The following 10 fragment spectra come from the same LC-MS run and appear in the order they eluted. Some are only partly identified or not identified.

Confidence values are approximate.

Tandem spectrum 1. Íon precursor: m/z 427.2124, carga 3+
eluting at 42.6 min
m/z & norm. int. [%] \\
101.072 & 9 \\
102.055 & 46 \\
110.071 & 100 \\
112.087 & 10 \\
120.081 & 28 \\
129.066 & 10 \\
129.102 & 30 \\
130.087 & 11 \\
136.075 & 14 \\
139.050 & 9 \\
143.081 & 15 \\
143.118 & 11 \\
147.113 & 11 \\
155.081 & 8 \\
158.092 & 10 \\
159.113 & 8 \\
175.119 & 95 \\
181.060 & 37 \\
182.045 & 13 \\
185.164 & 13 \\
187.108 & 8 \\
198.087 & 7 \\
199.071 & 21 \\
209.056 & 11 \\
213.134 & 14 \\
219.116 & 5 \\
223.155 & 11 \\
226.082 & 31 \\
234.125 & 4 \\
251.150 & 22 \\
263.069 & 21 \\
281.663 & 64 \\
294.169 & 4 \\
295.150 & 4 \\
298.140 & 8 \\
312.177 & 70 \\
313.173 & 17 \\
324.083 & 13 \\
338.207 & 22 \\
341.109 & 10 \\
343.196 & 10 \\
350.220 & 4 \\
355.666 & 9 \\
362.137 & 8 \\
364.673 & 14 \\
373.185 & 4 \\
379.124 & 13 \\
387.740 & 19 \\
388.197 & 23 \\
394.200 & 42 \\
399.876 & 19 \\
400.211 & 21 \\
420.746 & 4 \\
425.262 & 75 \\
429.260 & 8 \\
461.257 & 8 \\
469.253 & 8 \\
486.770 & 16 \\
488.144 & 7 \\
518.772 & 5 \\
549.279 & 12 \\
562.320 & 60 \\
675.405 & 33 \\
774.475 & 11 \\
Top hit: ENDM[+15.9949]VLHLHR
Confidence: 0.75
Alternatives: none of these 0.25
Measured neutral mass: 1278.615 Da
Peak annotations:
102.055,a1
110.071,immonium H
112.087,immonium R-NH3
158.092,y1-NH3
175.119,y1
213.134,y3++
223.155,internal-LH-CO
226.082,b2-H2O
251.150,internal-LH
263.069,internal-DM[+15.9949]
281.663,y4++
294.169,y2-H2O
295.150,y2-NH3
312.177,y2
338.207,y5++
341.109,b3-H2O
350.220,internal-VLH
362.137,internal-DM[+15.9949]V
387.740,y6++
425.262,y3
429.260,y7-CH4SO++
461.257,y7++
486.770,y8-CH4SO++
488.144,b4-H2O
518.772,y8++
562.320,y4
675.405,y5
774.475,y6

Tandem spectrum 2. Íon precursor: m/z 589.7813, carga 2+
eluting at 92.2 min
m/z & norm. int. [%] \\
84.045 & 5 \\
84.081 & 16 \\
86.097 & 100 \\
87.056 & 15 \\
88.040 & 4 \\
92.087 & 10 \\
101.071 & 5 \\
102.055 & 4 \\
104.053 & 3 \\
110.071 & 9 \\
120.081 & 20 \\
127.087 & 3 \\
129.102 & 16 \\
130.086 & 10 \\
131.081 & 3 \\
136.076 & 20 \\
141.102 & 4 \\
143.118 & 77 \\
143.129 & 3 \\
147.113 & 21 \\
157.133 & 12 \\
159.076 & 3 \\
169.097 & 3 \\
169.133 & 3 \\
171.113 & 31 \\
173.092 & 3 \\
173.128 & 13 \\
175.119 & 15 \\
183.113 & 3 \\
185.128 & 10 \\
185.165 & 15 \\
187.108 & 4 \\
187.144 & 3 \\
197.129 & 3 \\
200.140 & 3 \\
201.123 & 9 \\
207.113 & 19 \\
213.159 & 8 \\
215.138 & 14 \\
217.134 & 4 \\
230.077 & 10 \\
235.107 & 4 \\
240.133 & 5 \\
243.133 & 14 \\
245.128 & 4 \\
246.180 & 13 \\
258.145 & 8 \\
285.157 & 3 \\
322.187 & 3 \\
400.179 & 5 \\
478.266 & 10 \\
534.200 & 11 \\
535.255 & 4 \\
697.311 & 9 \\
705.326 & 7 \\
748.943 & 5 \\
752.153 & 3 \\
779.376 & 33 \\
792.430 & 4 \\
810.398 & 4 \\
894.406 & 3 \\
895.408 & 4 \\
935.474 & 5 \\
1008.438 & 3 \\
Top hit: not identified
Measured neutral mass: 1177.548 Da

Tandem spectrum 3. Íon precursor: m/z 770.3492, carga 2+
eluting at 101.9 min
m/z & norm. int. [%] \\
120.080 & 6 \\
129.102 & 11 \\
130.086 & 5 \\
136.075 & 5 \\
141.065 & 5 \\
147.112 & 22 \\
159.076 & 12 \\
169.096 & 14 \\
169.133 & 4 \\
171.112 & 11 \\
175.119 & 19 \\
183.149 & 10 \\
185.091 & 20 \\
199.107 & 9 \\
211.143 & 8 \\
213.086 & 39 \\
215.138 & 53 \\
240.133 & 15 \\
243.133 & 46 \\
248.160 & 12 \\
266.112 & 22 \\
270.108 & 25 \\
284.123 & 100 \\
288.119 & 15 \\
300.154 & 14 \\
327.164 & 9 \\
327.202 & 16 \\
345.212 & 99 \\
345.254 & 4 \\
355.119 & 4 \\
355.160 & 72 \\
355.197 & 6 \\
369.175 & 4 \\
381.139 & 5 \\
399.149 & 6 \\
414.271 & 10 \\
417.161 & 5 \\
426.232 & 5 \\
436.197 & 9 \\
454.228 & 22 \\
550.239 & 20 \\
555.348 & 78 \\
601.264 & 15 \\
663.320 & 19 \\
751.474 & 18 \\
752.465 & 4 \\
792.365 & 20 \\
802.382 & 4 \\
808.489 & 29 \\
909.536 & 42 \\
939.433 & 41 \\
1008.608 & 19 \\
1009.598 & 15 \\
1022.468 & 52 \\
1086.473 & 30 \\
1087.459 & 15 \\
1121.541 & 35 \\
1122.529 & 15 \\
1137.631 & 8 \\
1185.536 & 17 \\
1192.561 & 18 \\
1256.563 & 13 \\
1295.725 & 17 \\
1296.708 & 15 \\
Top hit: DPAAVM[+15.9949]FEINSC[+71.0371]R
Confidence: 0.75
Alternatives: none of these 0.25
Measured neutral mass: 1538.684 Da
Peak annotations:
120.080,immonium F
175.119,y1
185.091,a2
213.086,b2
240.133,internal-PAA
266.112,b3-H2O
284.123,b3
327.164,a4
355.160,b4
426.232,a5
436.197,y3
454.228,b5
550.239,y4
601.264,b6
663.320,y5
792.365,y6
939.433,y7
1022.468,y8-CH4SO
1086.473,y8
1121.541,y9-CH4SO
1185.536,y9
1256.563,y10

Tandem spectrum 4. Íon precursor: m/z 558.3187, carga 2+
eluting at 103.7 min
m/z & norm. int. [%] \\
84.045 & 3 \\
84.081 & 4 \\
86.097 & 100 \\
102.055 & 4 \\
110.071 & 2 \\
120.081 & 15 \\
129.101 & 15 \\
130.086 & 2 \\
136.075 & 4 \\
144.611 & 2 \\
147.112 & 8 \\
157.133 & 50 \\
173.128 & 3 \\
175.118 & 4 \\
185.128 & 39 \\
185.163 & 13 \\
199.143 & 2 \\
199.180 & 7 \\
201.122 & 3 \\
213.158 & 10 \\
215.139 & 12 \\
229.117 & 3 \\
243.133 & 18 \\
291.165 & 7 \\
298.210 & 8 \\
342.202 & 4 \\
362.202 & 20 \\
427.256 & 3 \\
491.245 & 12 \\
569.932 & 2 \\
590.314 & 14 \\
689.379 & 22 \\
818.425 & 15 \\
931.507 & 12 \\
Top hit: not identified
Measured neutral mass: 1114.623 Da

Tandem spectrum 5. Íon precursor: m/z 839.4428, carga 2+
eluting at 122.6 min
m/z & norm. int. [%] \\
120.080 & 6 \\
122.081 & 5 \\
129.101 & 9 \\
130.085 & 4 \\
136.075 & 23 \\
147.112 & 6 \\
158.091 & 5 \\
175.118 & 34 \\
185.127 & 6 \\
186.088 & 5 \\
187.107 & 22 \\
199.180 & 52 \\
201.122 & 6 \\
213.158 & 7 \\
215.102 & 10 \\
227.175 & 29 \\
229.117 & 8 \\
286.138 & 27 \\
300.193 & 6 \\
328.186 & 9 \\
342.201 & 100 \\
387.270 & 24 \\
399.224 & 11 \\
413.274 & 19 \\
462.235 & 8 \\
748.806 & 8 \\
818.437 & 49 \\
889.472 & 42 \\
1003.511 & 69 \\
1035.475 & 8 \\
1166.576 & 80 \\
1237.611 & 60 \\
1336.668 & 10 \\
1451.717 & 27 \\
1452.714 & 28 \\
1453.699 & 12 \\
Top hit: ILDVAYNATSNELVR
Confidence: 0.75
Alternatives: none of these 0.25
Measured neutral mass: 1676.871 Da
Peak annotations:
136.075,immonium Y
158.091,y1-NH3
175.118,y1
186.088,internal-NA
187.107,internal-DV-CO
199.180,a2
201.122,internal-LD-CO
213.158,internal-LV
215.102,internal-DV
227.175,b2
229.117,internal-LD
286.138,internal-DVA
328.186,internal-LDV
342.201,b3
387.270,y3
399.224,internal-LDVA
818.437,y7
889.472,y8
1003.511,y9
1166.576,y10
1237.611,y11
1451.717,y13
1452.714,y13 iso1

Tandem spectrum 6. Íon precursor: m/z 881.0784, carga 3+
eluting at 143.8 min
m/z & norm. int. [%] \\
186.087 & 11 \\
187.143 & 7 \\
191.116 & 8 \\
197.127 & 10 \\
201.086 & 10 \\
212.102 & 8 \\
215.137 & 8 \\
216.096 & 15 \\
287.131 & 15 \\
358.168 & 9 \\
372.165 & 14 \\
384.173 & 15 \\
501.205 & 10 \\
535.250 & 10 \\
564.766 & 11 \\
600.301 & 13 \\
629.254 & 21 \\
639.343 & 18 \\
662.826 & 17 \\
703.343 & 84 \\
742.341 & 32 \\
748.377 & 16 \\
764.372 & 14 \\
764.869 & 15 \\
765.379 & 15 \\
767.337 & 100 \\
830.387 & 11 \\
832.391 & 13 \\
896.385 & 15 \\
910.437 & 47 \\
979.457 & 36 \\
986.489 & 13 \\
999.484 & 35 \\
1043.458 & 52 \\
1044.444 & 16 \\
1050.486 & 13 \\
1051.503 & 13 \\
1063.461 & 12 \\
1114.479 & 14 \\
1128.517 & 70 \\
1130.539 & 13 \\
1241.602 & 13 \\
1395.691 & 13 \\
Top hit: AYHEQLSVAEITNSAFEPASM[+15.9949]MAK
Confidence: 0.80
Alternatives: none of these 0.20
Measured neutral mass: 2640.213 Da
Peak annotations:
372.165,b3
501.205,b4
564.766,b10++
629.254,b5
662.826,b12-H2O++
742.341,b6
910.437,b8-H2O
999.484,b9
1128.517,b10
1241.602,b11

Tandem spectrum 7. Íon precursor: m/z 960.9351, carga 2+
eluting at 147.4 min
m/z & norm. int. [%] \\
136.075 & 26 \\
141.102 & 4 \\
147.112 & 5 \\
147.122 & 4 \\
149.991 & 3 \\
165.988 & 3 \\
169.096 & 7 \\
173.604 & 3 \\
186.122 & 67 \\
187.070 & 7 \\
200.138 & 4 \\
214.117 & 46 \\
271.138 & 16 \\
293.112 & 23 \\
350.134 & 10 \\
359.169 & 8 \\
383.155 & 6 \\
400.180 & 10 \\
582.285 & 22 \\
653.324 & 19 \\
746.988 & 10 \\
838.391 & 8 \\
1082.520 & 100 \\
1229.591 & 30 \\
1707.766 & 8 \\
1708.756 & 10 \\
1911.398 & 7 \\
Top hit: no confident match
Measured neutral mass: 1919.856 Da

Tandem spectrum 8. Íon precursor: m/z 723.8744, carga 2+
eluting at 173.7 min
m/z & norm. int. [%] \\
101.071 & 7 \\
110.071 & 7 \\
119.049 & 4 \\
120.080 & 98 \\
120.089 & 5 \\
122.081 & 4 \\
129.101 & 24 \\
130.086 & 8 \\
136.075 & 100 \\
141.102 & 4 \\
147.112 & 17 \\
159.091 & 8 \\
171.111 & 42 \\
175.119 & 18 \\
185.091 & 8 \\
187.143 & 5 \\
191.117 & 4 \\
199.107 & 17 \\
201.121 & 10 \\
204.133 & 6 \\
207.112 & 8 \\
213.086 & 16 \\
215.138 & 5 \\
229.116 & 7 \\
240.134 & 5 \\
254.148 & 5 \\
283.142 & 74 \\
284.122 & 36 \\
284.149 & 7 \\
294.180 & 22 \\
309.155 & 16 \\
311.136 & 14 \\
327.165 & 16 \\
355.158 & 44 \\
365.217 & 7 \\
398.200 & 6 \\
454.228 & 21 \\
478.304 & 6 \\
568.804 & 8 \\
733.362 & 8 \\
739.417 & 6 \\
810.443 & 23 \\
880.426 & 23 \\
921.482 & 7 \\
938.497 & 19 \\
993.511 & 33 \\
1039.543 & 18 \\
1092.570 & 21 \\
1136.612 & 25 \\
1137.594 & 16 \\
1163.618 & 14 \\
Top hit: YFPTQAFNLAFK
Confidence: 0.75
Alternatives: none of these 0.25
Measured neutral mass: 1445.734 Da
Peak annotations:
101.071,immonium Q
120.080,immonium F
129.101,y1-H2O
130.086,y1-NH3
136.075,immonium Y
147.112,y1
171.111,internal-PT-CO
199.107,internal-PT
283.142,a2
294.180,y2
309.155,internal-PTQ-H2O
311.136,b2
327.165,internal-PTQ
365.217,y3
398.200,internal-PTQA
478.304,y4
568.804,y10++
739.417,y6
810.443,y7
921.482,y8-NH3
938.497,y8
1039.543,y9
1136.612,y10

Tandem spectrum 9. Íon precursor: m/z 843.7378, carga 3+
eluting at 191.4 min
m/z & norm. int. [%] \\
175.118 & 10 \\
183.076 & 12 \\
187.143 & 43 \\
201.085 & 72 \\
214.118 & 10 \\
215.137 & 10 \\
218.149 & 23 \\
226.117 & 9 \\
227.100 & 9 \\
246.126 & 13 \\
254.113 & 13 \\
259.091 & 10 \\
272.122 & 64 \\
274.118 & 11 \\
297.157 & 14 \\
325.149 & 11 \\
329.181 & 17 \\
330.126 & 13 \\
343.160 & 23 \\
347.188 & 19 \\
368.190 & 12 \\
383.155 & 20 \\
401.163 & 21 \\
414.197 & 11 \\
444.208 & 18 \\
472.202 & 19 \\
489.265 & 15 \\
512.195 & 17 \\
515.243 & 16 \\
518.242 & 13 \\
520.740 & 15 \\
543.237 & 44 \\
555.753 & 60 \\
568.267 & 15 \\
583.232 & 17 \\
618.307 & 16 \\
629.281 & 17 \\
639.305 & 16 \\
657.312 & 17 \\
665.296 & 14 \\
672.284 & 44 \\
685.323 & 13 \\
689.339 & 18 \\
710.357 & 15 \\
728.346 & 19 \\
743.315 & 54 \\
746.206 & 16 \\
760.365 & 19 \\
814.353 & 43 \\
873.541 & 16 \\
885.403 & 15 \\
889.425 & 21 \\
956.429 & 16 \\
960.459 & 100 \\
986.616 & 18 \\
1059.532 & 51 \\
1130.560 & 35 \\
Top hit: AAEAAEAAATAEAAAVAEAAEAAEAKAE
Confidence: 0.90
Error: +1.5 ppm
Share of listed intensity explained: 40%
Measured neutral mass: 2528.192 Da
Peptide ends: one end was not made by the enzyme
Residues the ladder does not order: A1-E3, A9-E18, A20-E21, A23-A25, K26-E28
Peak annotations:
201.085,y2-H2O
214.118,internal-AAA
254.113,b3-H2O
272.122,b3
325.149,b4-H2O
329.181,y3-H2O
343.160,b4
347.188,y3
401.163,internal-EAAE
414.197,b5
515.243,a6
543.237,b6
618.307,y6
657.312,y14-NH3++
685.323,b8
689.339,y7
728.346,y16-NH3++
889.425,y9
960.459,y10

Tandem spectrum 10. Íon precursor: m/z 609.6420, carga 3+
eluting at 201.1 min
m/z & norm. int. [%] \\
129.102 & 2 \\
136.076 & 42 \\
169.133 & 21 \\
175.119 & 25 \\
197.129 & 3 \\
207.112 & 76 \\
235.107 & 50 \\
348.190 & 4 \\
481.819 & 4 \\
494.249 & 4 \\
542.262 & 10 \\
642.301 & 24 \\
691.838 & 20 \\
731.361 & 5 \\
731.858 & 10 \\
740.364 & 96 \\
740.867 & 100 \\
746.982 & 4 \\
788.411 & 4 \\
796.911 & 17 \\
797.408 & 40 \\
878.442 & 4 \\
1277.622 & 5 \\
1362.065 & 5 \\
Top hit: AYLPVAESFGFTSFLR + a sodium ion in place of a proton (+21.982 Da) (site open)
Confidence: 0.40
Alternatives: none of these 0.60
Measured neutral mass: 1825.904 Da
Peak annotations:
136.076,immonium Y
169.133,internal-PV-CO
175.119,y1
197.129,internal-PV
207.112,a2
235.107,b2
348.190,b3
642.301,y11++
691.838,y12++
731.361,y13-H2O++
731.858,y13-NH3++
740.364,y13++
740.867,y13++ iso1
796.911,y14++
878.442,y15++

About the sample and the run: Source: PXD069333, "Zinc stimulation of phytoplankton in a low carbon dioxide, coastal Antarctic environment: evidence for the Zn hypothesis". The peptides come from proteins digested with trypsin. Source instrument: Orbitrap Fusion.